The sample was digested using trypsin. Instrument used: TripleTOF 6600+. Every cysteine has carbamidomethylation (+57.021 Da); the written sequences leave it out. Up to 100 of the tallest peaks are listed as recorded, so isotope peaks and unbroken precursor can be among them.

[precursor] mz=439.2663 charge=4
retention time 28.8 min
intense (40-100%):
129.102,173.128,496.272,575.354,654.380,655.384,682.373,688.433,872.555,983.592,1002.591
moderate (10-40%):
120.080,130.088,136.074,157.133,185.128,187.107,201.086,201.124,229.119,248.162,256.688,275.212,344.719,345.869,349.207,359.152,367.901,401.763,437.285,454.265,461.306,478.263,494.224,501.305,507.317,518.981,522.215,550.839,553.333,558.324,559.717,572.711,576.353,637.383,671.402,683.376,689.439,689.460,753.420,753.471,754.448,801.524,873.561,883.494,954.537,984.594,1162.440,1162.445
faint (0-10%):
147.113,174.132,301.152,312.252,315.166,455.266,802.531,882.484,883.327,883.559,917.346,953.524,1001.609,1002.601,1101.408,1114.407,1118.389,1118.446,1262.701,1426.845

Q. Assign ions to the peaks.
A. 147.113 is y1 +K | 275.212 is y2 +K | 461.306 is y4 +SV | 575.354 is y5 +N | 688.433 is y6 +I | 344.719 is y6^2 | 801.524 is y7 +I | 872.555 is y8 +A | 1001.609 is y9 +E | 501.305 is y9^2 | 550.839 is y10^2 +V | 201.124 is b2 +SI | 654.380 is b6 | 882.484 is b8 +VE | 953.524 is b9 +A | 129.102 is y1-H2O | 130.088 is y1-NH3 | 558.324 is y5-NH3 | 671.402 is y6-NH3 | 983.592 is y9-H2O | 682.373 is b13-NH3^2 | 173.128 is a2 | 157.133 is internal AI-CO | 185.128 is internal AI | 187.107 is internal SV | 201.086 is internal EA | 229.119 is internal LD | 301.152 is internal NSV | 315.166 is internal INS | 454.265 is internal KPLD | 174.132 is a2 iso1 | 455.266 is internal KPLD iso1 | 576.353 is y5 iso1 | 689.439 is y6 iso1 | 802.531 is y7 iso1 | 873.561 is y8 iso1 | 984.594 is y9-H2O iso1

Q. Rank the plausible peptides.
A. SIKPLDVEAIINSVKK [0.99]

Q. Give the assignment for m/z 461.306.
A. The ion y4 gives the peak at m/z 461.306; it corresponds to the last 4 residues (SVKK), charge 1+.

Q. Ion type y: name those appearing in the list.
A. y1, y2, y4, y5, y6, y7, y8, y9 and y10.

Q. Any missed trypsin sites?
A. The peptide has 1, after K15.